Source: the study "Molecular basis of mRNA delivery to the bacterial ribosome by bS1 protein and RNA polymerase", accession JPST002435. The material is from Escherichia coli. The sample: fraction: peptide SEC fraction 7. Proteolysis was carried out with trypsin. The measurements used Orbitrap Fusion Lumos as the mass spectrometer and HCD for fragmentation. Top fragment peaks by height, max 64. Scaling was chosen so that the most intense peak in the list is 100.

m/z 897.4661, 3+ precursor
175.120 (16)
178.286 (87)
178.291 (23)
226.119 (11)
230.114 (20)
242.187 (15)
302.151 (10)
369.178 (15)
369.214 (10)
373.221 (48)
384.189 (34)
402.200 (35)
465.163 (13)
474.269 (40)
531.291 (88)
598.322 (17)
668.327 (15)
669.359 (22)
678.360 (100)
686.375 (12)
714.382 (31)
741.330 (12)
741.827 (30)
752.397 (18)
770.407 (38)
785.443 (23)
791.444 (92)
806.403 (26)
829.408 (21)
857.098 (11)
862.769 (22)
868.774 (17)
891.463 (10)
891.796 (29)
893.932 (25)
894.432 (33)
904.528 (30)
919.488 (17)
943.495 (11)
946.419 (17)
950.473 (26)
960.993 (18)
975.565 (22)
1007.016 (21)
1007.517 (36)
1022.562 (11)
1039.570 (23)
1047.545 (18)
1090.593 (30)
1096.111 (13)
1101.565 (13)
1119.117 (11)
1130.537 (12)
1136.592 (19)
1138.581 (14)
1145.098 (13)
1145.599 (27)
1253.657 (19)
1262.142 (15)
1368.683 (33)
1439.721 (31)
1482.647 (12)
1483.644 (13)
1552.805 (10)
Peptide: TQTAPVATPQE[Methyl]LADYDAIIFGTPTR, 85%; or another sequence or form, 15%
Calculated mass: 2689.3599 Da
Error: +6.2 ppm
Matched intensity: 58%
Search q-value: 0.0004
Protein match: NAD(P)H dehydrogenase (quinone) (wrbA, P0A8G6)
Residues: 55-79
Observed mass: 2689.376 Da
Ions assigned:
y1 175.12
int(PQ) 226.12
b2 230.11
int(PQE[Methyl]) 369.18
int(TAPV) 369.21
y3 373.22
b4-H2O 384.19
b4 402.20
int(ADYD) 465.16
y4 474.27
y5 531.29
b6 598.32
int(PQE[Methyl]LAD) 668.33
b7 669.36
y6 678.36
b8-H2O 752.40
b8 770.41
y7 791.44
precursor-H2O^3+ 891.46
precursor-NH3^3+ 891.80
y8 904.53
y17^2+ 960.99
y9 975.57
y10 1090.59
y21-NH3^2+ 1136.59
b11 1138.58
y21^2+ 1145.10
y21^2+ isotope 1145.60
y11 1253.66
y12 1368.68
y13 1439.72
y14 1552.81